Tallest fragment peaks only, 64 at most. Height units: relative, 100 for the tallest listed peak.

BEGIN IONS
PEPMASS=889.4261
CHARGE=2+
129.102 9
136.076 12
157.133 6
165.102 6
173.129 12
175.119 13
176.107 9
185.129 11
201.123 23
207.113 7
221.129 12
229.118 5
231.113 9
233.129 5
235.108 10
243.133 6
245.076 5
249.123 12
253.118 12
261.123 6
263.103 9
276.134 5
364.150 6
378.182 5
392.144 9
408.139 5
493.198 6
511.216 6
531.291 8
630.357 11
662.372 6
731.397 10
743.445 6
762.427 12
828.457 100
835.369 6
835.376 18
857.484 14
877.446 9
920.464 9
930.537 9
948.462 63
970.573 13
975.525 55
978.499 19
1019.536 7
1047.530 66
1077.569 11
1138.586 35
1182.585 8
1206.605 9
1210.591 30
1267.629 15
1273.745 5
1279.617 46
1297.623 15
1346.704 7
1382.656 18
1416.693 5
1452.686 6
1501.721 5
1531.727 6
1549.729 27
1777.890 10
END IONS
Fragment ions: y1+ = 175.119, y6+ = 731.397, y7+ = 828.457, y8+ = 975.525, y9+ = 1138.586, y10+ = 1267.629, y11+ = 1382.656, b2+ = 249.123, b4+ = 511.216, b2-H2O+ = 231.113, b3-H2O+ = 378.182, a2+ = 221.129, TFD internal = 364.150, FDE internal = 392.144, DEY internal = 408.139, Y immonium = 136.076
Proposed peptide: FTFDEYFPNTEVLR (99%)
Chemical formula: C84H116N18O25
Intensity explained: 34%
Backbone bonds with an ion: 8 of 13
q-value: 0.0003
From protein: VWFA domain-containing protein (NEMVEDRAFT_v1g207953, A7S7E3)
Position in protein: 6698-6711
Species: Nematostella vectensis
Neutral mass: 1776.838 Da

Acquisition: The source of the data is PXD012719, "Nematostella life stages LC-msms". Taxonomy: Nematostella vectensis. Protease: trypsin. Note that the instrument was Q Exactive. Fragment m/z values are singly charged equivalents where a charge could be assigned, and as recorded otherwise.